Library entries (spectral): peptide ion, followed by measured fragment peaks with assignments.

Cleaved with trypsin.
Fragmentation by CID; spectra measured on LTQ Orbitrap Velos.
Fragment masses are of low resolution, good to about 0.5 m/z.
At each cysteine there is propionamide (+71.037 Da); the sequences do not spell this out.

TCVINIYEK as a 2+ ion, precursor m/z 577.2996
240.90	21	?
248.10	121	a2
249.07	12	?
258.17	15	?
270.09	141	?
271.08	16	?
274.17	12	?
276.08	239	b2 or y2
277.12	19	?
375.14	134	b3
376.23	14	b3 isotope
439.29	79	y3
440.34	17	y3 isotope
456.84	11	?
460.20	22	?
488.19	58	b4
489.20	17	b4 isotope
490.36	30	?
526.98	145	y8^2
532.75	15	?
547.00	176	?
552.40	41	y4
555.11	15	?
559.61	22	?
560.38	24	?
565.50	16	?
567.69	17	?
568.59	87	prec-18^2
585.38	12	?
593.54	11	?
666.42	266	y5
667.42	81	y5 isotope
697.46	10	?
698.37	27	b6-17
715.48	35	b6
716.40	17	b6 isotope
779.51	611	y6
780.51	194	y6 isotope
781.16	10	?
861.52	19	?
878.58	999	y7
879.57	356	y7 isotope
880.29	14	?
990.63	10	?
1007.53	24	b8
1052.69	14	?
Estimated probability: 99%